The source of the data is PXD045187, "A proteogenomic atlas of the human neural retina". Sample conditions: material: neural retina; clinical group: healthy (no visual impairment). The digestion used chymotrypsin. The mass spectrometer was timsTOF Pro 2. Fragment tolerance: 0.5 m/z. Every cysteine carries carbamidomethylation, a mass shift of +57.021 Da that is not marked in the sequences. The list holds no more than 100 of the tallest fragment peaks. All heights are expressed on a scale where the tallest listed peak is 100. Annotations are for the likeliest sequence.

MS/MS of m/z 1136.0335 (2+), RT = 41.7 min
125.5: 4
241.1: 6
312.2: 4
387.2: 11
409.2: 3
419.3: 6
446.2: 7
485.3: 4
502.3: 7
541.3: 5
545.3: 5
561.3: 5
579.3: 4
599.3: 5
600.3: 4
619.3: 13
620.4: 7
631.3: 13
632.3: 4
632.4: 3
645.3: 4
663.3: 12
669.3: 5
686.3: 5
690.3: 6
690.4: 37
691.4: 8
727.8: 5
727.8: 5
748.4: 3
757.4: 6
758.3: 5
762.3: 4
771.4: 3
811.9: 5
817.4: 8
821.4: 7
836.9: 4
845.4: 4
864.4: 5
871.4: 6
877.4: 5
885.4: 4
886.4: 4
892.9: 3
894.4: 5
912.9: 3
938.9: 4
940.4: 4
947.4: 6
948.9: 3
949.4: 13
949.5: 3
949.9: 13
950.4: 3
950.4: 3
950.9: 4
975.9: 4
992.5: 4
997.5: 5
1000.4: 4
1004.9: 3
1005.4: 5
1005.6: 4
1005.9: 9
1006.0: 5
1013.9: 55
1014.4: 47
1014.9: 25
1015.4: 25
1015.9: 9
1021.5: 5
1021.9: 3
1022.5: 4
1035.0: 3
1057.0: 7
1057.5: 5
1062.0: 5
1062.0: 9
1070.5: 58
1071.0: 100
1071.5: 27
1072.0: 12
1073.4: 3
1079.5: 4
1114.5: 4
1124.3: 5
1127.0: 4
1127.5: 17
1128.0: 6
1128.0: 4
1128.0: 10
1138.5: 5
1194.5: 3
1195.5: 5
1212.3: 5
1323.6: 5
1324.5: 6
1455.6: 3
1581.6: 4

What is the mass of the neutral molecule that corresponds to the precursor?
Mass (neutral) 2270.052 Da, computed as (m/z − 1.00728) × 2.

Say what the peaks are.
502.3 is y4+; 631.3 is y5+ +E; 817.4 is y7+ +SV; 419.3 is b4+; 619.3 is b6+ +AE; 690.4 is b7+ +A; 1194.5 is b11+; 1323.6 is b12+ +E; 949.4 is b17++; 1013.9 is b18++ +E; 1071.0 is b19++ +I; 485.3 is y4-NH3+; 1062.0 is b19-NH3++ or b19-H2O++; 1127.0 is parent-H2O++; 1128.0 is parent-NH3++; 620.4 is b6+ M+1; 632.3 is y5+ M+1; 691.4 is b7+ M+1

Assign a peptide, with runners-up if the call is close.
APIHAEAPEFMEMSVEQEIL
Estimated probability: 98%

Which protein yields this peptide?
ATP synthase F(1) complex subunit beta, mitochondrial (ATP5F1B, P06576), residues 164 to 183.